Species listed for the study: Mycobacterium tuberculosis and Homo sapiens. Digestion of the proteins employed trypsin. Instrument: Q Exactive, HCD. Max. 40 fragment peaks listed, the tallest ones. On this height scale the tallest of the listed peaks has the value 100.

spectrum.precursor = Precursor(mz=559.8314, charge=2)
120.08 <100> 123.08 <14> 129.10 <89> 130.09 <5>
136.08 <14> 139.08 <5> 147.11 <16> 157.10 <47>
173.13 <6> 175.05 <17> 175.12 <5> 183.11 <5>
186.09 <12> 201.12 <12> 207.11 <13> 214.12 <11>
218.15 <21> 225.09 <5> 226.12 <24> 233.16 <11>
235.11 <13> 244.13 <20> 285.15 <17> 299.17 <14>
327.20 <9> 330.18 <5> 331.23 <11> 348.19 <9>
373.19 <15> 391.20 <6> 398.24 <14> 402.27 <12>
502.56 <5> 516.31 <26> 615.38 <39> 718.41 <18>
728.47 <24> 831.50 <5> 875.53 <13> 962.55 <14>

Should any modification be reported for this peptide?
Yes. Reportable: carbamylation on the N-terminus.

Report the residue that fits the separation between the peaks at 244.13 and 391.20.
Gap: 147.07 | Match: phenylalanine (F) | Residue mass: 147.07

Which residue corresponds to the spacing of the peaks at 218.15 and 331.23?
Here the gap is 113.08, a match for leucine or isoleucine (L/I) with its residue mass of 113.08.

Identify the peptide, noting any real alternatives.
* (carb)-LSFLVNALAK - 90%

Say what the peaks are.
imm. F = 120.08, a1 = 129.10, y1-NH3 = 130.09, y1 = 147.11, b1 = 157.10, NA internal = 186.09, y2-NH3 = 201.12, SF-CO internal = 207.11, VN internal = 214.12, y2 = 218.15, b2-H2O = 226.12, SF internal = 235.11, b2 = 244.13, VNA internal = 285.15, NAL internal = 299.17, LVN internal = 327.20, SFL-H2O internal = 330.18, y3 = 331.23, SFL internal = 348.19, b3-H2O = 373.19, b3 = 391.20, LVNA internal = 398.24, y4 = 402.27, y5 = 516.31, y6 = 615.38, y7 = 728.47, y8 = 875.53

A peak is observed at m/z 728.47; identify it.
The peak at m/z 728.47 is the ion y7, which here means the last 7 residues (LVNALAK), charge 1+.

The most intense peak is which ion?
The ion imm. F gives the peak at m/z 120.08; it corresponds to the immonium ion of phenylalanine.

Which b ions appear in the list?
b1, b2 and b3.